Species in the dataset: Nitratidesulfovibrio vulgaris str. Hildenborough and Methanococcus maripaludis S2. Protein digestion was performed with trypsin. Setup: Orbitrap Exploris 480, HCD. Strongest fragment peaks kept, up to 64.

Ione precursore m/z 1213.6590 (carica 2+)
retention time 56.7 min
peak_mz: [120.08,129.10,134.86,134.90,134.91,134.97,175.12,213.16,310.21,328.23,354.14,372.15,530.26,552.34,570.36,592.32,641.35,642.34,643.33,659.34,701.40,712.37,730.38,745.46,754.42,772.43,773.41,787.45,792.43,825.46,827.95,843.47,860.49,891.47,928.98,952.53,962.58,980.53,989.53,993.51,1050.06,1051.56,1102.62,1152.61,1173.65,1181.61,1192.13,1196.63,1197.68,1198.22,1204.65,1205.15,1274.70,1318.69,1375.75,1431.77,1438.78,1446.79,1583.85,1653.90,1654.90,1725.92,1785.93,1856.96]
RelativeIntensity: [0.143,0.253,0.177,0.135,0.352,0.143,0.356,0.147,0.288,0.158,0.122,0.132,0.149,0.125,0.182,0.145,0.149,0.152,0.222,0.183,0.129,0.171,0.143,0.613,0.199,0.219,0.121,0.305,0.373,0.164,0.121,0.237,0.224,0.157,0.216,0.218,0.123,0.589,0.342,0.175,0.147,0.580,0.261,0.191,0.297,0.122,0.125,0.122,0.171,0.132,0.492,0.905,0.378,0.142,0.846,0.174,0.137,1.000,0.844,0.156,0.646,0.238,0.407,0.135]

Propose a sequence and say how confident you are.
LTILEMAAHATTAIEDATTALIR 99%

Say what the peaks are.
m/z 175.12: y1
m/z 745.46: y7
m/z 860.49: y8
m/z 989.53: y9
m/z 1102.62: y10
m/z 1173.65: y11
m/z 1274.70: y12
m/z 1375.75: y13
m/z 1446.79: y14
m/z 1583.85: y15
m/z 792.43: y15++
m/z 1654.90: y16
m/z 827.95: y16++
m/z 1725.92: y17
m/z 1856.96: y18
m/z 928.98: y18++
m/z 993.51: y19++
m/z 1050.06: y20++
m/z 328.23: b3
m/z 701.40: b6
m/z 772.43: b7
m/z 843.47: b8
m/z 980.53: b9
m/z 1051.56: b10
m/z 1152.61: b11
m/z 310.21: b3-H2O
m/z 552.34: b5-H2O
m/z 754.42: b7-H2O
m/z 825.46: b8-H2O
m/z 952.53: a9
m/z 1204.65: parent-H2O++
m/z 1205.15: parent-NH3++
Probable second peptide in the scan: EQNISAPWALEQAVDAIAQAFR/2 at m/z 1214.62, with b3 372.15, y5 592.32, y8 891.47, y12 1318.69, y13 1431.77, y16 1785.93